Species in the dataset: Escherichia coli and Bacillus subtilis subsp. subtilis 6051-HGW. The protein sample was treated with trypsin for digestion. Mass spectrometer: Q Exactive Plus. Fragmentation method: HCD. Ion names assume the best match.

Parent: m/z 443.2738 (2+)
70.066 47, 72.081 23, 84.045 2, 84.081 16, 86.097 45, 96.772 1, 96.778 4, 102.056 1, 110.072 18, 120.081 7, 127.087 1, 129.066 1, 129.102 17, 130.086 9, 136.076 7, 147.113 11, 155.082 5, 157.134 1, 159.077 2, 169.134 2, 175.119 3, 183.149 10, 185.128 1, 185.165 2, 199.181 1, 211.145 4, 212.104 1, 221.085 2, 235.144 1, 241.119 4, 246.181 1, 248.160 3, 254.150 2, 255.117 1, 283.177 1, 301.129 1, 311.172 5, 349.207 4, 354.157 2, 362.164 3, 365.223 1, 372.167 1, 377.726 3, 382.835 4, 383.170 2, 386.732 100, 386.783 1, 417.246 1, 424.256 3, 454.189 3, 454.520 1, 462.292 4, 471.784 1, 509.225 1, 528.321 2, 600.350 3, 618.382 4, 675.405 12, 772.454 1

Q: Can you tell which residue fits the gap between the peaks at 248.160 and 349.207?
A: Here the gap is 101.047, a match for threonine (T) with its residue mass of 101.048.

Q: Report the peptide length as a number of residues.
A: 9 amino acid residues.

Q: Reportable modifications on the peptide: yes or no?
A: None to report.

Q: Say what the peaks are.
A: 70.066 immonium P, 72.081 immonium V, 84.081 immonium K-17, 86.097 immonium L/I, 127.087 int(PG-28), 129.102 y1-18, 130.086 y1-17, 147.113 y1, 155.082 int(PG), 183.149 a2, 211.145 b2, 212.104 int(PGG), 248.160 y2, 311.172 int(PGGV), 349.207 y3, 377.726 y8-18(2+), 386.732 y8(2+), 424.256 b5, 462.292 y4, 618.382 y6, 675.405 y7, 772.454 y8

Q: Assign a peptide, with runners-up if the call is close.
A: LPGGVITTK
Estimated probability: 0.99